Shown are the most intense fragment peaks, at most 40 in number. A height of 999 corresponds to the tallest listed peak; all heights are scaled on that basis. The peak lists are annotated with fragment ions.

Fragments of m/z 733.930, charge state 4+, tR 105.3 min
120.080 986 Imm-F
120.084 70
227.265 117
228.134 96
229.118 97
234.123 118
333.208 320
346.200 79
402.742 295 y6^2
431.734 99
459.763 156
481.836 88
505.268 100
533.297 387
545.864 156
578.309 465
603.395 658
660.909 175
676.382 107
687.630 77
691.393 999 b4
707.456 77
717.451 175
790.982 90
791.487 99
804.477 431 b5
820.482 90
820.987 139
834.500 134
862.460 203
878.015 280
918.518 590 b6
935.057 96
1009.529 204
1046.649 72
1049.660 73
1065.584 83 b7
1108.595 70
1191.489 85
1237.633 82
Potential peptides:
  [TMTpro]-SELGLNFYQQVK[TMTpro]LVNFIRR (confidence 0.85)
  other (confidence 0.15)
Formula: C123[13C]14H220N32[15N]4O34 | Bonds covered: 5 of 18 | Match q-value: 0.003 | Source protein: Zinc finger protein 277 (ZNF277, Q9NRM2) | Protein positions: 334-352 | Species: Homo sapiens | Observed mass: 2931.691 Da | Order not fixed by the main ion series: S1-G4, Y8-L13, V14-R19

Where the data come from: Material from Homo sapiens was analysed. MHC-I peptide immunoprecipitation from melanoma cell lines treated with MEK inhibitors (binimetinib or trametinib), multiplexed quantitative LC-MS/MS on Orbitrap Q Exactive HF-X or Orbitrap Exploris 480. Sample details: strain: SK-MEL-5; material: melanoma cells. Cleavage enzyme: trypsin. Setup: Orbitrap Exploris 480, HCD.